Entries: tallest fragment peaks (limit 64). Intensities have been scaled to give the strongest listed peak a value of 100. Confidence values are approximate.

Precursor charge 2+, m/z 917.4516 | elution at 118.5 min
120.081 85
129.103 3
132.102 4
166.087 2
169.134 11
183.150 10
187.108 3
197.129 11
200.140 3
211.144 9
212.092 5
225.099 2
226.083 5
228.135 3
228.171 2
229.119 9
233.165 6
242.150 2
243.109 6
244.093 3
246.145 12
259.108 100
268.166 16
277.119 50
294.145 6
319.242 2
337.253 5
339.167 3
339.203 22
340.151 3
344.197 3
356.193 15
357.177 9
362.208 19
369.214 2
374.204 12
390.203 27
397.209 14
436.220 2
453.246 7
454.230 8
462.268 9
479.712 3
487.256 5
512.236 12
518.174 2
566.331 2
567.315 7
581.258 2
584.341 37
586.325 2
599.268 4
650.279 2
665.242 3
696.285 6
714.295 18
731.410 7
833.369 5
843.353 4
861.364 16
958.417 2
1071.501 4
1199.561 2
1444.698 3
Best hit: [+42.0106]-SFIPVAEDSDFPIQNL - near certain
Elemental formula: C84H124N18O28
Precursor error: +2.9 ppm
Precursor neutral mass: 1832.889 Da
Order not shown by the fragments: S1-F2, A6-D10, P12-I13
What each peak is:
immonium F	120.08
y1	132.10
internal PV-CO	169.13
internal IP-CO	183.15
internal PV	197.13
internal IP	211.14
y2-H2O	228.14
y2-NH3	229.12
internal IQ	242.15
internal QN	243.11
y2	246.15
b2-H2O	259.11
internal PVA	268.17
b2	277.12
internal PIQ	339.20
y3-H2O	356.19
y3-NH3	357.18
a3	362.21
y3	374.20
b3	390.20
internal PVAE	397.21
internal PIQN	453.25
b4	487.26
internal PVAED	512.24
y5-NH3	567.32
y5	584.34
b5	586.33
internal PVAEDS	599.27
y6	731.41
y13	1444.70

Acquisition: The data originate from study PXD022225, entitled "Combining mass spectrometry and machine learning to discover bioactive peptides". Material from Mus musculus was analysed. The peptides were not produced by a protease digestion step. Fragmentation | HCD.